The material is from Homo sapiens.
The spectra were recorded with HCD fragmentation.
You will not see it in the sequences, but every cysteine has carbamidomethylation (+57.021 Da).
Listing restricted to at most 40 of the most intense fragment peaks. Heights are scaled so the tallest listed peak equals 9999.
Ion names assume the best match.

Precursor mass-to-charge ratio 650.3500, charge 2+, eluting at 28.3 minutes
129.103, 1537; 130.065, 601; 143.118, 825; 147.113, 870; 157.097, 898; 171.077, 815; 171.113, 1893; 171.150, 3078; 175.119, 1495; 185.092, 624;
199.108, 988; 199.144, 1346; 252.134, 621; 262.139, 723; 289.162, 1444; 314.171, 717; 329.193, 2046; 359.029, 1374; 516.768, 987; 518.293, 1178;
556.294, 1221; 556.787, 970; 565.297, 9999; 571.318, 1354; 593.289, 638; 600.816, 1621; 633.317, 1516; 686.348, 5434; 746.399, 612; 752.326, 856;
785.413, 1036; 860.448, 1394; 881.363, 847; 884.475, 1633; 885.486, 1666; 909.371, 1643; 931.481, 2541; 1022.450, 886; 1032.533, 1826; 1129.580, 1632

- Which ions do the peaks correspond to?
  147.113 [y1+]; 262.139 [y2+]; 518.293 [y4+]; 633.317 [y5+]; 746.399 [y6+]; 860.448 [y7+]; 931.481 [y8+]; 1032.533 [y9+]; 516.768 [y9++]; 1129.580 [y10+]; 565.297 [y10++]; 600.816 [y11++]; 171.113 [b2+]; 129.103 [y1-H2O+]; 556.294 [y10-H2O++]; 556.787 [y10-NH3++]; 143.118 [a2+]; 199.108 [int. PT]

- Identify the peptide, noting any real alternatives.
  VAPTANLDQKDK
Posterior probability: 99%

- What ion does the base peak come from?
  m/z 565.297, ion y10++, the last 10 residues (PTANLDQKDK), charge 2+.

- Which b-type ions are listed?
  b2.